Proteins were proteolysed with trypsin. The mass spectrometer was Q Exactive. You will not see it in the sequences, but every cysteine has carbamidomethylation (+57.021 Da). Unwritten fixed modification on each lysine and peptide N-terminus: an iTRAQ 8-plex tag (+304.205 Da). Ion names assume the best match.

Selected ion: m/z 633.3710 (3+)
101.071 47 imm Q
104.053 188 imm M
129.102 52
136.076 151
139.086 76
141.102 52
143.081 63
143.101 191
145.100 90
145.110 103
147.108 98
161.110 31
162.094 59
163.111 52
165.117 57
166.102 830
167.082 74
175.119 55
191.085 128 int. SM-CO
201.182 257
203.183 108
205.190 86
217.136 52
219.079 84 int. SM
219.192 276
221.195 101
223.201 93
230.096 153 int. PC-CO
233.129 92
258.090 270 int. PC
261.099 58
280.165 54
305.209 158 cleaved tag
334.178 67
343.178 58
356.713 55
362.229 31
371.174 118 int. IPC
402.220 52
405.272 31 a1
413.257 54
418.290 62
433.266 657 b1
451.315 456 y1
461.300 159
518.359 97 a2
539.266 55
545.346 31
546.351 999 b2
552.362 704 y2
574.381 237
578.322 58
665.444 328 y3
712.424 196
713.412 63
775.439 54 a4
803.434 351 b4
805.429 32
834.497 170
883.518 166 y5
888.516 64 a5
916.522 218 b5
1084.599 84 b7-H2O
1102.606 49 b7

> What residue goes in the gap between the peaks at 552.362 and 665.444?
The gap comes to 113.082. The residue that fits is leucine or isoleucine (L/I), residue mass 113.084.

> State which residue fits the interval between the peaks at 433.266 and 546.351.
Gap of 113.085 observed, consistent with residue mass 113.084 for leucine or isoleucine (L/I).

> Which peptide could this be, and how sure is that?
#1 QIPCIVSMLTK (0.99)

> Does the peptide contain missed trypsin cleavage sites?
No.

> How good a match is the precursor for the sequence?
m/z (calc) = 633.3736; error = -4.1 ppm.